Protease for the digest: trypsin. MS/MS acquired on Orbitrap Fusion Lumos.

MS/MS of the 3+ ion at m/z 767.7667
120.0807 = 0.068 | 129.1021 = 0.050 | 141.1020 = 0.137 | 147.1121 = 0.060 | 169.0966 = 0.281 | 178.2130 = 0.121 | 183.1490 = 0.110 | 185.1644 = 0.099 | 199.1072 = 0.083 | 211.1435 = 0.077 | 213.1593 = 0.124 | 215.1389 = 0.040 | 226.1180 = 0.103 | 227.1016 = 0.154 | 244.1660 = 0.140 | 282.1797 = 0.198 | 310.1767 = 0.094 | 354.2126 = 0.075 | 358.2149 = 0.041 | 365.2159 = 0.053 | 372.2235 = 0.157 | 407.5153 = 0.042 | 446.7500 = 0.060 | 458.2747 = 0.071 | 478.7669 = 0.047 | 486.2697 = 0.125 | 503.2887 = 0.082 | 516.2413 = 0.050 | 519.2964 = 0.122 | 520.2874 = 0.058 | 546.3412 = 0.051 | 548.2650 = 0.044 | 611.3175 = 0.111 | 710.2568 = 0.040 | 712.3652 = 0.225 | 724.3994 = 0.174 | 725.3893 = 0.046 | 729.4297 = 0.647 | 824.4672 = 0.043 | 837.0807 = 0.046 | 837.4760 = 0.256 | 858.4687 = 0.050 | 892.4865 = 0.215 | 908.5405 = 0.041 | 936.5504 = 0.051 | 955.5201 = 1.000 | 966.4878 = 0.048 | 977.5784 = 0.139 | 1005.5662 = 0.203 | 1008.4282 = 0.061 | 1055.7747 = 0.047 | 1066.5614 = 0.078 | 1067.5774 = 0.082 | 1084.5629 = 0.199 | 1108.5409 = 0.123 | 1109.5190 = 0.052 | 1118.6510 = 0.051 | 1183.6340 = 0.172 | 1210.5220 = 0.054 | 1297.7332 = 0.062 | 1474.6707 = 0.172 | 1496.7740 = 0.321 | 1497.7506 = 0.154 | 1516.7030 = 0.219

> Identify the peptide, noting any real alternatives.
APIPQKQEILVEPEPLFGAPK [confident, 99%]

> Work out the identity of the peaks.
y1: 147.1121
y2: 244.1660
y4: 372.2235
y5: 519.2964
y7: 729.4297
y7²⁺: 365.2159
y8: 858.4687
y9: 955.5201
y10: 1084.5629
y11: 1183.6340
b2: 169.0966
b3: 282.1797
b8: 892.4865
b8²⁺: 446.7500
b9: 1005.5662
b9²⁺: 503.2887
b10: 1118.6510
y1-H2O: 129.1021
y4-H2O: 354.2126
y10-H2O: 1066.5614
a2: 141.1020
a9: 977.5784
int. PI-CO: 183.1490
int. LV-CO: 185.1644
int. EP-CO: 199.1072
int. PI: 211.1435
int. LV: 213.1593
int. PQ: 226.1180
int. EP: 227.1016
int. PLFGA: 486.2697
int. PQKQEI: 724.3994
imm F: 120.0807

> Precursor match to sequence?
The m/z should be 767.7666 in theory, so the error is +0.1 ppm.

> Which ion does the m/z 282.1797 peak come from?
The signal at m/z 282.1797 is annotated b3: the first 3 residues (API), charge 1+.

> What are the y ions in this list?
y1, y2, y4, y5, y7, y8, y9, y10 and y11.

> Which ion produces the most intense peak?
The peak at m/z 955.5201 is assigned to y9, which represents the last 9 residues (PEPLFGAPK), charge 1+.